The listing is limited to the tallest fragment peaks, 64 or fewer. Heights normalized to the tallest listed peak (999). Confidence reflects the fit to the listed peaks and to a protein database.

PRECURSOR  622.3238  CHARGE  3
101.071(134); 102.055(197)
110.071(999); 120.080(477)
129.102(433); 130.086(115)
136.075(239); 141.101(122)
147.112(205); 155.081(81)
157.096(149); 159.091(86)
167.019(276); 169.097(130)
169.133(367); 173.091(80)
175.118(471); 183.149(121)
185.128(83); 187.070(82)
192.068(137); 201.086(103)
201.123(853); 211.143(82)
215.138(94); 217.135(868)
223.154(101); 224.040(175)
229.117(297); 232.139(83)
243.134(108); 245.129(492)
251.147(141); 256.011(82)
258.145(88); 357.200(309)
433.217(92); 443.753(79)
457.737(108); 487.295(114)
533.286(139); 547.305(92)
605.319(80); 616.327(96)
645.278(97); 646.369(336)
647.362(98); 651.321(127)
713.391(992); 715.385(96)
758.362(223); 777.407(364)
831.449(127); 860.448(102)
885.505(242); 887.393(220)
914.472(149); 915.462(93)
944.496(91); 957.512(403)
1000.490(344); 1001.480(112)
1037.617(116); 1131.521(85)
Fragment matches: imm Q (101.071), a1 (102.055), imm H (110.071), a2 (173.091), y1 (175.118), b2 (201.086), b4-H2O (433.217), y7^2+ (457.737), y4 (533.286), y5 (646.369), y11^2+ (651.321), y6 (777.407), y7 (914.472)
Sequence: EALHLTGTQHMLNLMR
How sure: 90%
Mods: none
Precursor mass error: +2.6 ppm
Bonds covered: 7 of 15
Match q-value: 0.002
Peptide ends: one end was not made by the enzyme
Order not shown by the fragments: E1-A2, L3-L5, T6-Q9, N13-M15

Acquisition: Proteolysis was carried out with trypsin. Tandem mass spectra were obtained on Q Exactive HF.